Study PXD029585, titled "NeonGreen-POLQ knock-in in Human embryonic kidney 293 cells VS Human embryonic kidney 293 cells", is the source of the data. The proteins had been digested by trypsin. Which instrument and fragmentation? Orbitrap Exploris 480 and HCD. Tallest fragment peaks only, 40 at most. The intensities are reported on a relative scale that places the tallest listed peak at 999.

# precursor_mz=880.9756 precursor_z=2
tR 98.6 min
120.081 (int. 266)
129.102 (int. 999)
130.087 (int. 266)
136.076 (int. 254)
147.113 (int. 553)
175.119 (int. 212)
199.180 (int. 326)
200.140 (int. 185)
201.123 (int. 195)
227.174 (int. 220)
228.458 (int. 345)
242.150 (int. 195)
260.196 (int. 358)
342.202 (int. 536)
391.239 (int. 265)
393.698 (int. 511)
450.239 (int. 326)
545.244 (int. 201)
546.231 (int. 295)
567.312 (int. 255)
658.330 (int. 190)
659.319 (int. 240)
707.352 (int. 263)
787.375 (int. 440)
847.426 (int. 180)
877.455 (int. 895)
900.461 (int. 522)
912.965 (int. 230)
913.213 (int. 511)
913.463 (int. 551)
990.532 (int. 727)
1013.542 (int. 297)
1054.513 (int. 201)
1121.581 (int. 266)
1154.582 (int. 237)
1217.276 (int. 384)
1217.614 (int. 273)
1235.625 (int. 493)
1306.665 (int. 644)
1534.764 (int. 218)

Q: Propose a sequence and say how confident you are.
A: ILDIANMLGLSNTVMR
Conf.: 0.99

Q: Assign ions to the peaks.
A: y1 (175.12); a2 (199.18); b2 (227.17); b3 (342.20); y6 (707.35); y8 (877.46); y9 (990.53); y10 (1121.58); y11-18 (1217.61); y11 (1235.63); y12 (1306.67); y14 (1534.76)

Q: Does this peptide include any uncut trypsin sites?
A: None.

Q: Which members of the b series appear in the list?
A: b2 and b3.

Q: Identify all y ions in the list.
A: y1, y6, y8, y9, y10, y11, y12 and y14.

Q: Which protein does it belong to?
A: Golgi SNAP receptor complex member 2 (GOSR2, O14653), residues 165 to 180.